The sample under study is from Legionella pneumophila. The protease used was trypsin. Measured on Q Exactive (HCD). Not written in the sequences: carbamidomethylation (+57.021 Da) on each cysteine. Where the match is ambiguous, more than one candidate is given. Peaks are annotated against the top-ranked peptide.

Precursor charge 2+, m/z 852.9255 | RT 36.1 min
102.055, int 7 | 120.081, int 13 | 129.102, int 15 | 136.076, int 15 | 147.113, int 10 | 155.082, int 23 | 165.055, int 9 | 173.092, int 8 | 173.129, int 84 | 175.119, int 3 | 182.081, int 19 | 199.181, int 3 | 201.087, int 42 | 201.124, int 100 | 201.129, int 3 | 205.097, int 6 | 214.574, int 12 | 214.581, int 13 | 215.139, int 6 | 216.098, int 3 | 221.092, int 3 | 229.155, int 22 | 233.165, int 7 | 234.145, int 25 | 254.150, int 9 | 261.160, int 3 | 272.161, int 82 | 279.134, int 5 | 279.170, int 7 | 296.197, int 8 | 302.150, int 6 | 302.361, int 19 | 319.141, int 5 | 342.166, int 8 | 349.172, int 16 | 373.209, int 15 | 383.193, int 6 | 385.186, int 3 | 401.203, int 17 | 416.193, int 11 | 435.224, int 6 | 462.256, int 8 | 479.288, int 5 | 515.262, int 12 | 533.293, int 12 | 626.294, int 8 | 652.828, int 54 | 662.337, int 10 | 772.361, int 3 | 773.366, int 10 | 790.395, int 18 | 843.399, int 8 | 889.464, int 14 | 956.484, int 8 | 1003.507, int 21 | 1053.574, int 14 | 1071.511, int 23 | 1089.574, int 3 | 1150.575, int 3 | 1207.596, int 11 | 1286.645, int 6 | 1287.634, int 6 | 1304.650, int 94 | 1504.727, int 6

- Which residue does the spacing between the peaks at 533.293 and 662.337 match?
  The match is glutamate (E): gap 129.044, residue mass 129.043.

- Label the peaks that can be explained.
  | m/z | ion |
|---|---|
| 147.113 | y1 |
| 234.145 | y2 |
| 349.172 | y3 |
| 462.256 | y4 |
| 533.293 | y5 |
| 662.337 | y6 |
| 790.395 | y7 |
| 889.464 | y8 |
| 1003.507 | y9 |
| 1150.575 | y10 |
| 1207.596 | y11 |
| 1304.650 | y12 |
| 652.828 | y12^2+ |
| 1504.727 | y14 |
| 201.124 | b2 |
| 272.161 | b3 |
| 401.203 | b4 |
| 129.102 | y1-H2O |
| 773.366 | y7-NH3 |
| 1286.645 | y12-H2O |
| 1287.634 | y12-NH3 |
| 254.150 | b3-H2O |
| 383.193 | b4-H2O |
| 173.129 | a2 |
| 373.209 | a4 |
| 155.082 | internal PG |
| 173.092 | internal AE-CO |
| 201.087 | internal AE |
| 205.097 | internal GF |
| 302.150 | internal PGF |
| 319.141 | internal GFN |
| 416.193 | internal PGFN |
| 515.262 | internal PGFNV |
| 102.055 | imm(E) |
| 120.081 | imm(F) |

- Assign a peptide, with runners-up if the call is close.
  1) SIAEPGFNVQEALN[Deamidated]SK (99%)

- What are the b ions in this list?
  b2, b3 and b4.

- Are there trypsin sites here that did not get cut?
  Missed cleavages: none.

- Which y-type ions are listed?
  y1, y2, y3, y4, y5, y6, y7, y8, y9, y10, y11, y12 and y14.

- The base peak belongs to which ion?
  The peak at m/z 201.124 is b2: the first 2 residues (SI), charge 1+.